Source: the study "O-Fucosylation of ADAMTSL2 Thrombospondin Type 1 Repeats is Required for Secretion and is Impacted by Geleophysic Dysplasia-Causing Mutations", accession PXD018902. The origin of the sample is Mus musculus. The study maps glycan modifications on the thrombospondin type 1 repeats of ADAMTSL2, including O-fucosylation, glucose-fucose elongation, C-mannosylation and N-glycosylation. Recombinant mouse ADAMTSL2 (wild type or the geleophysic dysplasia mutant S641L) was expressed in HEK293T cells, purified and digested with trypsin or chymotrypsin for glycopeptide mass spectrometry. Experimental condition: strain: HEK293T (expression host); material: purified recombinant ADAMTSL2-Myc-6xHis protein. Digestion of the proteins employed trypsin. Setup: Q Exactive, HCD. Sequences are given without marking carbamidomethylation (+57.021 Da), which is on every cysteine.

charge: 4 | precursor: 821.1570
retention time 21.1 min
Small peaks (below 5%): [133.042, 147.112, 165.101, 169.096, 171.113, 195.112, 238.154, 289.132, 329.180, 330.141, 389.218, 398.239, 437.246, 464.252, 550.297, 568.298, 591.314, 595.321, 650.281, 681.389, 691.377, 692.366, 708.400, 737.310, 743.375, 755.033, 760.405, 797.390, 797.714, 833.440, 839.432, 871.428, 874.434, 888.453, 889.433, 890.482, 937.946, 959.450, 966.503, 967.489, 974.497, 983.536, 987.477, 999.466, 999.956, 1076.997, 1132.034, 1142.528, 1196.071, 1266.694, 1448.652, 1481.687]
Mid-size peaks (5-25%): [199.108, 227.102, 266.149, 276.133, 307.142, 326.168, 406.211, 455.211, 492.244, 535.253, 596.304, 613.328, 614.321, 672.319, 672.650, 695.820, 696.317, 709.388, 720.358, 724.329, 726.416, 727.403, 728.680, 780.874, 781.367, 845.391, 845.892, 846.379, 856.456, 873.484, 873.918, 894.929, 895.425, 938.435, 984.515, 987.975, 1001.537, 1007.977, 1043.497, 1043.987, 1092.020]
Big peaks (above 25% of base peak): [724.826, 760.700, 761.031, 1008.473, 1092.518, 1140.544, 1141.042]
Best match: LGLNSQLFQPPAPEVELGPSRGQESN[Deamidated]EVCK
Conf.: 98%
Mods: deamidation on N26 | Formula: C141H225N39O49S | Error: -1.4 ppm | Explained intensity: 66% | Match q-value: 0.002 | From protein: ADAMTS-like protein 2 (Adamtsl2, Q7TSK7) | Protein positions: 386-415 | Taxon: Mus musculus | Stretches of unproven order: L1-G2, L3-N4, S5-Q6, P13-E14, P19-E24
What each peak is:
| m/z | ion |
|---|---|
| 147.112 | y1 |
| 307.142 | y2 |
| 406.211 | y3 |
| 535.253 | y4 |
| 650.281 | y5 |
| 737.310 | y6 |
| 696.317 | y12++ |
| 1448.652 | y13 |
| 724.826 | y13++ |
| 781.367 | y14++ |
| 845.892 | y15++ |
| 895.425 | y16++ |
| 1008.473 | y18++ |
| 672.650 | y18+++ |
| 1043.987 | y19++ |
| 1092.518 | y20++ |
| 728.680 | y20+++ |
| 1141.042 | y21++ |
| 761.031 | y21+++ |
| 171.113 | b2 |
| 398.239 | b4 |
| 613.328 | b6 |
| 726.416 | b7 |
| 873.484 | b8 |
| 1001.537 | b9 |
| 1266.694 | b12 |
| 289.132 | y2-H2O |
| 999.466 | y18-H2O++ |
| 999.956 | y18-NH3++ |
| 1132.034 | y21-H2O++ |
| 1196.071 | y22-H2O++ |
| 595.321 | b6-H2O |
| 596.304 | b6-NH3 |
| 708.400 | b7-H2O |
| 709.388 | b7-NH3 |
| 856.456 | b8-NH3 |
| 983.536 | b9-H2O |
| 984.515 | b9-NH3 |
| 169.096 | internal PA |
| 195.112 | internal PP |
| 199.108 | internal PE-CO |
| 227.102 | internal PE |
| 266.149 | internal PPA |
| 276.133 | internal FQ |
| 326.168 | internal PEV |
| 329.180 | internal SQL |
| 330.141 | internal NSQ |
| 389.218 | internal QLF |
| 455.211 | internal PEVE |
| 492.244 | internal PPAPE |
| 568.298 | internal PEVEL |
| 591.314 | internal PPAPEV |
| 133.042 | immonium C(cam) |